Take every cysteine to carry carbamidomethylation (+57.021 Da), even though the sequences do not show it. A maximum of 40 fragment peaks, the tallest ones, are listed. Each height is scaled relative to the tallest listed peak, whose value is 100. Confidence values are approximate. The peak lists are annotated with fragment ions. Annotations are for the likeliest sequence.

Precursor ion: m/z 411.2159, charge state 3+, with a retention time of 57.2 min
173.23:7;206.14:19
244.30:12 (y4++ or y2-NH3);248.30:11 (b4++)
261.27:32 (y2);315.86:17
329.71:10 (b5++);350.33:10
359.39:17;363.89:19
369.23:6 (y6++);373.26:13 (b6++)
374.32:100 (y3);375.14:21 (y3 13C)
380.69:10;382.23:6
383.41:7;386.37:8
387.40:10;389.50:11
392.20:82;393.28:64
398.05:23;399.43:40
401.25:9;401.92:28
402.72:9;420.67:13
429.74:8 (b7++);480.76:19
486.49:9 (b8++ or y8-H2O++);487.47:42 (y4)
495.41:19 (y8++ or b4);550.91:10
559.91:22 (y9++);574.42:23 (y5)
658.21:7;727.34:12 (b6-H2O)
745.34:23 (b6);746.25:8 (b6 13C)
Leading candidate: LEHDYSILNK, very strong
PTMs: none
Chemical formula: C55H86N14O18
Monoisotopic mass: 1230.6245 Da
Mass error: +1.1 ppm
Share of listed intensity explained: 45%
Protein's organism: Saccharomyces cerevisiae
Order not fixed by the main ion series: E2-D4, N9-K10

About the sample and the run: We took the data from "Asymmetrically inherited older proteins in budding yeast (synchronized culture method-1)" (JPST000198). Sample: Saccharomyces cerevisiae. The sample: material: mother cells; treatment: alpha-factor synchronization; time: one cell cycle after G1 release; fraction: fraction 8. The peptides come from proteins digested with trypsin. Note that the instrument was LTQ Orbitrap. Low-resolution MS/MS; allow 0.5 m/z on fragment masses.